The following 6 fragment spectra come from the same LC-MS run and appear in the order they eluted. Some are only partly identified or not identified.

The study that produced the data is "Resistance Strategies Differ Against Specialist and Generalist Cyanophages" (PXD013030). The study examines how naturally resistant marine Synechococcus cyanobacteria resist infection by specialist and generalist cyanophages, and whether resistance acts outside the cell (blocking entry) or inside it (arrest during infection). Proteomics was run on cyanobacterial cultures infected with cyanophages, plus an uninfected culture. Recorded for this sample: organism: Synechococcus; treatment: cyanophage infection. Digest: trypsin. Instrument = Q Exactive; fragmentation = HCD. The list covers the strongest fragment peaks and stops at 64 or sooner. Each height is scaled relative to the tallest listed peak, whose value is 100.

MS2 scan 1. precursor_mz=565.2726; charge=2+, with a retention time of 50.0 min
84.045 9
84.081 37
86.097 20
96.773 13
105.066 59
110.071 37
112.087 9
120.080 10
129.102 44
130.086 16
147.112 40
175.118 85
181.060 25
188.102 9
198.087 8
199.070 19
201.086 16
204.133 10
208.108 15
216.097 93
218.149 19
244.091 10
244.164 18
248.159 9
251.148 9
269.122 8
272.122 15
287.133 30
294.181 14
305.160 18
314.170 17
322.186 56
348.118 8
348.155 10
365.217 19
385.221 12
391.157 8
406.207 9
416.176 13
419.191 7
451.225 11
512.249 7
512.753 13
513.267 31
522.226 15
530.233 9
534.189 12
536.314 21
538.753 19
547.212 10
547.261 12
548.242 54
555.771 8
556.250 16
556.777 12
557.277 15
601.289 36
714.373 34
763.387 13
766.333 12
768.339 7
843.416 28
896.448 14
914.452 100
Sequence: SQAEISEHTK
Conf.: probable, 90%
Modified residues: none; Measured neutral mass: 1128.531 Da; Stretches of unproven order: S1-Q2, S6-E7
Fragment matches:
84.045 9 imm E-H2O
84.081 37 imm K-NH3
86.097 20 imm L/I
96.773 13 n/a
105.066 59 n/a
110.071 37 imm H
112.087 9 n/a
120.080 10 n/a
129.102 44 y(1)-H2O
130.086 16 y(1)-NH3
147.112 40 y(1)
175.118 85 n/a
181.060 25 n/a
188.102 9 a(2)
198.087 8 b(2)-H2O
199.070 19 b(2)-NH3
201.086 16 n/a
204.133 10 n/a
208.108 15 n/a
216.097 93 b(2)
218.149 19 n/a
244.091 10 n/a
244.164 18 n/a
248.159 9 y(2)
251.148 9 n/a
269.122 8 b(3)-H2O
272.122 15 n/a
287.133 30 b(3)
294.181 14 n/a
305.160 18 n/a
314.170 17 int(AEI)
322.186 56 n/a
348.118 8 n/a
348.155 10 n/a
365.217 19 n/a
385.221 12 y(3)
391.157 8 n/a
406.207 9 n/a
416.176 13 b(4)
419.191 7 n/a
451.225 11 n/a
512.249 7 n/a
512.753 13 y(9)-H2O++
513.267 31 n/a
522.226 15 n/a
530.233 9 n/a
534.189 12 n/a
536.314 21 n/a
538.753 19 n/a
547.212 10 n/a
547.261 12 n/a
548.242 54 n/a
555.771 8 n/a
556.250 16 n/a
556.777 12 n/a
557.277 15 n/a
601.289 36 y(5)
714.373 34 y(6)
763.387 13 n/a
766.333 12 n/a
768.339 7 n/a
843.416 28 y(7)
896.448 14 y(8)-H2O
914.452 100 y(8)

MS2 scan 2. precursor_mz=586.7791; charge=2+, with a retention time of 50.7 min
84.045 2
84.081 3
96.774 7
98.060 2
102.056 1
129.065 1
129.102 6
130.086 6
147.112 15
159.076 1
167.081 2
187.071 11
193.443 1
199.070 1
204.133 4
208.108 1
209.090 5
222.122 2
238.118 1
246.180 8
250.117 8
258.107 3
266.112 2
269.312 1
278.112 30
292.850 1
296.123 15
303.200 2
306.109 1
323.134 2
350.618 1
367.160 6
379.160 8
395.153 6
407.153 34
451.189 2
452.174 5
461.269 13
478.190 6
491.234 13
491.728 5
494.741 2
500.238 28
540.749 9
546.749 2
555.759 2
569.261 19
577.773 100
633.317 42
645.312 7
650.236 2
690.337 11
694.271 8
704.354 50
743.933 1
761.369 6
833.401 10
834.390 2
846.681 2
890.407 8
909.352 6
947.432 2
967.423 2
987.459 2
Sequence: (cam)-QPGEAGDSQVK
Conf.: uncertain, 40%
Alternatives: QPGE(cam)AGDSQVK, outside chance, 35%; none of these, outside chance, 25%
Measured neutral mass: 1171.544 Da
Fragment matches, taking the likeliest candidate:
84.045 2 imm E-H2O
84.081 3 imm K-NH3
96.774 7 n/a
98.060 2 n/a
102.056 1 imm E
129.065 1 int(AG)
129.102 6 y(1)-H2O
130.086 6 y(1)-NH3
147.112 15 y(1)
159.076 1 int(GE-CO)
167.081 2 n/a
187.071 11 int(GE)
193.443 1 n/a
199.070 1 n/a
204.133 4 n/a
208.108 1 n/a
209.090 5 n/a
222.122 2 n/a
238.118 1 n/a
246.180 8 y(2)
250.117 8 n/a
258.107 3 int(GEA)
266.112 2 b(2)-NH3
269.312 1 n/a
278.112 30 n/a
292.850 1 n/a
296.123 15 n/a
303.200 2 n/a
306.109 1 n/a
323.134 2 b(3)-NH3
350.618 1 n/a
367.160 6 n/a
379.160 8 n/a
395.153 6 n/a
407.153 34 n/a
451.189 2 b(4)-H2O
452.174 5 b(4)-NH3
461.269 13 y(4)
478.190 6 n/a
491.234 13 n/a
491.728 5 n/a
494.741 2 n/a
500.238 28 n/a
540.749 9 n/a
546.749 2 n/a
555.759 2 n/a
569.261 19 n/a
577.773 100 precursor-H2O++
633.317 42 y(6)
645.312 7 n/a
650.236 2 n/a
690.337 11 n/a
694.271 8 b(7)-H2O
704.354 50 y(7)
743.933 1 n/a
761.369 6 n/a
833.401 10 y(8)
834.390 2 n/a
846.681 2 n/a
890.407 8 n/a
909.352 6 n/a
947.432 2 n/a
967.423 2 n/a
987.459 2 n/a

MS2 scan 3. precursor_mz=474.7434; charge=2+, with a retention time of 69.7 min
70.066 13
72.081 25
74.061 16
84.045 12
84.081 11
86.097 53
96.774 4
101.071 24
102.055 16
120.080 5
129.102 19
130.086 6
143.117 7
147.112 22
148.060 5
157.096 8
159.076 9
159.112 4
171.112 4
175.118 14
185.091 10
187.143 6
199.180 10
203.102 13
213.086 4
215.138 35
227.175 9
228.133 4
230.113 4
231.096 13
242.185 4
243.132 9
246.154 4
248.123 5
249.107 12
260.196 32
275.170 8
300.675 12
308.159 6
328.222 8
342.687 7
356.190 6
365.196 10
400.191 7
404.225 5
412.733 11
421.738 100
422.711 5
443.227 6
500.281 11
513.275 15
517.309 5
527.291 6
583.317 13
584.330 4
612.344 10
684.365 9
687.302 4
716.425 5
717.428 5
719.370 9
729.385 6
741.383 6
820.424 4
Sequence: (cam)-ATDVMVAGK
Conf.: uncertain, 40%
Alternatives: none of these, uncertain, 60%
Measured neutral mass: 947.472 Da
Fragment matches:
70.066 13 n/a
72.081 25 imm V
74.061 16 imm T
84.045 12 n/a
84.081 11 imm K-NH3
86.097 53 n/a
96.774 4 n/a
101.071 24 a(1)
102.055 16 n/a
120.080 5 n/a
129.102 19 y(1)-H2O
130.086 6 y(1)-NH3
143.117 7 n/a
147.112 22 y(1)
148.060 5 n/a
157.096 8 n/a
159.076 9 n/a
159.112 4 n/a
171.112 4 n/a
175.118 14 n/a
185.091 10 n/a
187.143 6 n/a
199.180 10 n/a
203.102 13 n/a
213.086 4 n/a
215.138 35 n/a
227.175 9 n/a
228.133 4 n/a
230.113 4 b(2)
231.096 13 n/a
242.185 4 n/a
243.132 9 n/a
246.154 4 n/a
248.123 5 n/a
249.107 12 n/a
260.196 32 n/a
275.170 8 y(3)
300.675 12 n/a
308.159 6 n/a
328.222 8 n/a
342.687 7 n/a
356.190 6 n/a
365.196 10 n/a
400.191 7 n/a
404.225 5 n/a
412.733 11 n/a
421.738 100 n/a
422.711 5 n/a
443.227 6 n/a
500.281 11 n/a
513.275 15 n/a
517.309 5 n/a
527.291 6 n/a
583.317 13 n/a
584.330 4 n/a
612.344 10 n/a
684.365 9 n/a
687.302 4 n/a
716.425 5 n/a
717.428 5 n/a
719.370 9 y(7)
729.385 6 n/a
741.383 6 n/a
820.424 4 y(8)

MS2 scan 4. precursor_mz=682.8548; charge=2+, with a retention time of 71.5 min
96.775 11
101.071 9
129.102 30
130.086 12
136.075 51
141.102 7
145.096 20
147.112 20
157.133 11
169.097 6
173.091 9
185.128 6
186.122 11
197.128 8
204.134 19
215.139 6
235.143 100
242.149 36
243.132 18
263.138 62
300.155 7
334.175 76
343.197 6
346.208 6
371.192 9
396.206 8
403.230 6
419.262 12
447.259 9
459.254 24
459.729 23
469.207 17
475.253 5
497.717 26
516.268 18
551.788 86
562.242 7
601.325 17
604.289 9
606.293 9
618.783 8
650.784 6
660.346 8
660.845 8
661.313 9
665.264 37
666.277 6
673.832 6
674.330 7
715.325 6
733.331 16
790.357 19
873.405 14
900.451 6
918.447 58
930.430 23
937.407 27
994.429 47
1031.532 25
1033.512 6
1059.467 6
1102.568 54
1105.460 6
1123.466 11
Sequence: YVAIK(cam)EEEAQK
Conf.: favoured, 70%
Alternatives: none of these, outside chance, 30%
Measured neutral mass: 1363.695 Da
Fragment matches:
96.775 11 n/a
101.071 9 imm Q
129.102 30 y(1)-H2O
130.086 12 y(1)-NH3
136.075 51 imm Y
141.102 7 n/a
145.096 20 n/a
147.112 20 y(1)
157.133 11 int(AI-CO)
169.097 6 n/a
173.091 9 n/a
185.128 6 int(AI)
186.122 11 n/a
197.128 8 n/a
204.134 19 n/a
215.139 6 n/a
235.143 100 a(2)
242.149 36 n/a
243.132 18 n/a
263.138 62 b(2)
300.155 7 n/a
334.175 76 b(3)
343.197 6 n/a
346.208 6 y(3)
371.192 9 n/a
396.206 8 n/a
403.230 6 n/a
419.262 12 a(4)
447.259 9 b(4)
459.254 24 n/a
459.729 23 y(7)++
469.207 17 n/a
475.253 5 y(4)
497.717 26 n/a
516.268 18 y(8)++
551.788 86 y(9)++
562.242 7 n/a
601.325 17 y(10)++
604.289 9 y(5)
606.293 9 n/a
618.783 8 n/a
650.784 6 n/a
660.346 8 n/a
660.845 8 n/a
661.313 9 n/a
665.264 37 n/a
666.277 6 n/a
673.832 6 n/a
674.330 7 n/a
715.325 6 y(6)-H2O
733.331 16 y(6)
790.357 19 n/a
873.405 14 n/a
900.451 6 n/a
918.447 58 y(7)
930.430 23 n/a
937.407 27 n/a
994.429 47 n/a
1031.532 25 y(8)
1033.512 6 n/a
1059.467 6 n/a
1102.568 54 y(9)
1105.460 6 n/a
1123.466 11 n/a

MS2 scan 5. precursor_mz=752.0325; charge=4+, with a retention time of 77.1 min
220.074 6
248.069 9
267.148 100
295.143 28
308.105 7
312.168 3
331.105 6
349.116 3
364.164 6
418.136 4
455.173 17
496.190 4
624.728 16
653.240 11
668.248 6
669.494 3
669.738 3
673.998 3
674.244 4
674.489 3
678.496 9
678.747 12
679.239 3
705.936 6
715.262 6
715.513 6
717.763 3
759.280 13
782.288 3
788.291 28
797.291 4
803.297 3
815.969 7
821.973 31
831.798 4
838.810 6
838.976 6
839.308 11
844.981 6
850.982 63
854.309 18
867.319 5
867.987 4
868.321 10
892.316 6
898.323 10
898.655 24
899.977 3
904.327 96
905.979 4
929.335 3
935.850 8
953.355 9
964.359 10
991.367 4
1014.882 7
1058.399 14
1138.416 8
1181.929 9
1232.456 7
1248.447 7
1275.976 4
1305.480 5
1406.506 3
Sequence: FFC(cam)STSC(cam)STGHANNE(cam)PC(cam)HGEGSC(cam)GC(cam)K
Conf.: uncertain, 40%
Alternatives: FFC(cam)STSC(cam)STGH(cam)ANNEPC(cam)HGEGSC(cam)GC(cam)K, outside chance, 35%; none of these, outside chance, 25%
Measured neutral mass: 3004.101 Da
Fragment matches, taking the likeliest candidate:
220.074 6 int(C(cam)S-CO)
248.069 9 int(C(cam)S)
267.148 100 a(2)
295.143 28 b(2)
308.105 7 int(FC(cam))
312.168 3 n/a
331.105 6 int(C(cam)ST-H2O)
349.116 3 int(C(cam)ST)
364.164 6 y(3)
418.136 4 n/a
455.173 17 b(3)
496.190 4 y(9)++
624.728 16 y(11)++
653.240 11 n/a
668.248 6 y(6)
669.494 3 n/a
669.738 3 n/a
673.998 3 n/a
674.244 4 n/a
674.489 3 n/a
678.496 9 y(24)++++
678.747 12 y(24)++++ isotope
679.239 3 n/a
705.936 6 y(19)+++
715.262 6 y(25)++++
715.513 6 y(25)++++ isotope
717.763 3 y(12)++
759.280 13 y(20)+++
782.288 3 n/a
788.291 28 y(21)+++
797.291 4 y(7)
803.297 3 n/a
815.969 7 n/a
821.973 31 y(22)+++
831.798 4 y(14)++
838.810 6 n/a
838.976 6 n/a
839.308 11 n/a
844.981 6 n/a
850.982 63 y(23)+++
854.309 18 y(8)
867.319 5 y(15)++
867.987 4 n/a
868.321 10 n/a
892.316 6 n/a
898.323 10 n/a
898.655 24 n/a
899.977 3 n/a
904.327 96 y(24)+++
905.979 4 n/a
929.335 3 n/a
935.850 8 y(16)++
953.355 9 y(25)+++
964.359 10 y(17)++
991.367 4 y(9)
1014.882 7 y(18)++
1058.399 14 y(19)++
1138.416 8 y(20)++
1181.929 9 y(21)++
1232.456 7 y(22)++
1248.447 7 y(11)
1275.976 4 y(23)++
1305.480 5 n/a
1406.506 3 n/a

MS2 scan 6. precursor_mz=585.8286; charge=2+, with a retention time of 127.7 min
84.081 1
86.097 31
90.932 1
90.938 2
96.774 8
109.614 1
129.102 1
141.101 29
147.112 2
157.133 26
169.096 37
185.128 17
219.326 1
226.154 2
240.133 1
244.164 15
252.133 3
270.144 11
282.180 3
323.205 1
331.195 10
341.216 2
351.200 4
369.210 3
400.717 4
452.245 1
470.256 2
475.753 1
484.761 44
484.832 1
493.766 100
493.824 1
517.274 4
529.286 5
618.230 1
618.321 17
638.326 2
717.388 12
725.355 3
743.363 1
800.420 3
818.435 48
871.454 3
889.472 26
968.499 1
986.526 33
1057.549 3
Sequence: IAPATVTWSPK
Conf.: secure, 99%
Modified residues: none; Measured neutral mass: 1169.643 Da; Stretches of unproven order: none
Fragment matches:
84.081 1 imm K-NH3
86.097 31 imm L/I
90.932 1 n/a
90.938 2 n/a
96.774 8 n/a
109.614 1 n/a
129.102 1 y(1)-H2O
141.101 29 int(AP-CO)
147.112 2 y(1)
157.133 26 a(2)
169.096 37 int(AP)
185.128 17 b(2)
219.326 1 n/a
226.154 2 y(2)-H2O
240.133 1 int(APA)
244.164 15 y(2)
252.133 3 int(PAT-H2O)
270.144 11 int(PAT)
282.180 3 b(3)
323.205 1 n/a
331.195 10 y(3)
341.216 2 n/a
351.200 4 n/a
369.210 3 int(PATV)
400.717 4 y(7)-H2O++
452.245 1 n/a
470.256 2 int(PATVT)
475.753 1 n/a
484.761 44 y(9)-H2O++
484.832 1 n/a
493.766 100 y(9)++
493.824 1 n/a
517.274 4 y(4)
529.286 5 y(10)++
618.230 1 n/a
618.321 17 y(5)
638.326 2 n/a
717.388 12 y(6)
725.355 3 n/a
743.363 1 n/a
800.420 3 y(7)-H2O
818.435 48 y(7)
871.454 3 y(8)-H2O
889.472 26 y(8)
968.499 1 n/a
986.526 33 y(9)
1057.549 3 n/a